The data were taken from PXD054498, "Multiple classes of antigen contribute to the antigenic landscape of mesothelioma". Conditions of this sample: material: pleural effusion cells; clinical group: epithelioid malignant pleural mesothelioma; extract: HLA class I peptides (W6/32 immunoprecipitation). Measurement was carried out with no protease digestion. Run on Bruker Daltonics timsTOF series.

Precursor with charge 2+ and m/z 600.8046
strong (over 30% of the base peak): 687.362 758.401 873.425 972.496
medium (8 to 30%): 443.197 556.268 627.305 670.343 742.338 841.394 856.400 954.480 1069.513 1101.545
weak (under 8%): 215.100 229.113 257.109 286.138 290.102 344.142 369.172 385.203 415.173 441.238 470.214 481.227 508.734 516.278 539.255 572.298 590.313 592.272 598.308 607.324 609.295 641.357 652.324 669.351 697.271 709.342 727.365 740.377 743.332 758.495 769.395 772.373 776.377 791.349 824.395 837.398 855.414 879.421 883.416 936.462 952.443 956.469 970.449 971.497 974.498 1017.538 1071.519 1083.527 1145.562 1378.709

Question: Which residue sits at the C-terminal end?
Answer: Leucine or isoleucine, written L/I.

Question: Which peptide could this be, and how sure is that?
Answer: VEVDAPKSQDL (near certain)

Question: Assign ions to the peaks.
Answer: internal VD (215.10) | b2+ (229.11) | internal VDA (286.14) | internal EVD (344.14) | internal EVDA (415.17) | internal PKSQ (441.24) | internal PKSQD (556.27) | y5-H2O+ (572.30) | y5+ (590.31) | y6-H2O+ (669.35) | y6-NH3+ (670.34) | y6+ (687.36) | y7-H2O+ (740.38) | y7+ (758.40) | y8-H2O+ (855.41) | y8-NH3+ (856.40) | y8+ (873.43) | b9-H2O+ (936.46) | b9+ (954.48) | y9+ (972.50) | b10+ (1069.51) | y10-H2O+ (1083.53) | y10+ (1101.55)

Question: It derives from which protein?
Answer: Keratin, type I cytoskeletal 18 (KRT18, P05783), residues 235 to 245.